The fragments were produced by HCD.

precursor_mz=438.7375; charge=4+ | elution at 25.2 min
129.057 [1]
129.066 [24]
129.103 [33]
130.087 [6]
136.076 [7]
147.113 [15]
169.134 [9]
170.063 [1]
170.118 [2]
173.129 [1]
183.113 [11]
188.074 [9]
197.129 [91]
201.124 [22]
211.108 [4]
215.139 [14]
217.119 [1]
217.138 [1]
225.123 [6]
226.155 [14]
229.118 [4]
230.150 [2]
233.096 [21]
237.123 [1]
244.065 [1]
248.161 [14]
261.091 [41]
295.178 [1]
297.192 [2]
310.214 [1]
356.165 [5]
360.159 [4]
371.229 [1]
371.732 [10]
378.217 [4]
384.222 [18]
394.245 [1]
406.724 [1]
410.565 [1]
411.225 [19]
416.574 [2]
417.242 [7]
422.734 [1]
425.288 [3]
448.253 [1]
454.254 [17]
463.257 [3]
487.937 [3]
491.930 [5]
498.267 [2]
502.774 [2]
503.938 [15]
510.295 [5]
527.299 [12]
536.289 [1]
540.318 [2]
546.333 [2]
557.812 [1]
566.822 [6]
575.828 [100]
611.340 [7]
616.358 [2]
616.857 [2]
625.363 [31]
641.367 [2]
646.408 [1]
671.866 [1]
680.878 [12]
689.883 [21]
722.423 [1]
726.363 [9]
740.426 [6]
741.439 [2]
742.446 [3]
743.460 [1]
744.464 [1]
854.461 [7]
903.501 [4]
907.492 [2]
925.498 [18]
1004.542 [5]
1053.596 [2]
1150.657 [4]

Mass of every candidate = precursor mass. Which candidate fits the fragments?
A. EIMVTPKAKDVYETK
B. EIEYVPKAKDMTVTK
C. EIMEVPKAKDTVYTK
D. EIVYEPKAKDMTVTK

C. b and y ions matched: 4 for A, 3 for B, 18 for C and 3 for D.

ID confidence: 99%
Peak annotations: 575.828 [y10(2+)], 197.129 [internal VP], 261.091 [internal ME], 129.103 [y1-H2O], 625.363 [y11(2+)], 201.124 [internal TV], 233.096 [internal ME-CO], 689.883 [y12(2+)], 411.225 [y3], 384.222 [y10(3+)], 925.498 [y8], 503.938 [y13(3+)], 147.113 [y1], 226.155 [internal PK], 215.139 [a2], 248.161 [y2], 527.299 [y9(2+)], 680.878 [y12-H2O(2+)], 183.113 [internal TV-H2O], 169.134 [internal VP-CO], 726.363 [y6], 854.461 [y7], 417.242 [y11(3+)], 611.340 [y5], 136.076 [immonium Y], 130.087 [y1-NH3], 566.822 [y10-H2O(2+)], 225.123 [b2-H2O], 356.165 [b3-H2O], 510.295 [y4], 360.159 [internal MEV], 229.118 [internal EV], 1150.657 [y10], 211.108 [internal EV-H2O], 463.257 [y8(2+)], 425.288 [internal PKAK], 641.367 [internal PKAKDT], 297.192 [internal PKA], 1053.596 [y9], 907.492 [y8-H2O], 230.150 [y2-H2O], 616.857 [y11-H2O(2+) isotope], 540.318 [internal PKAKD], 616.358 [y11-H2O(2+)], 173.129 [internal TV-CO]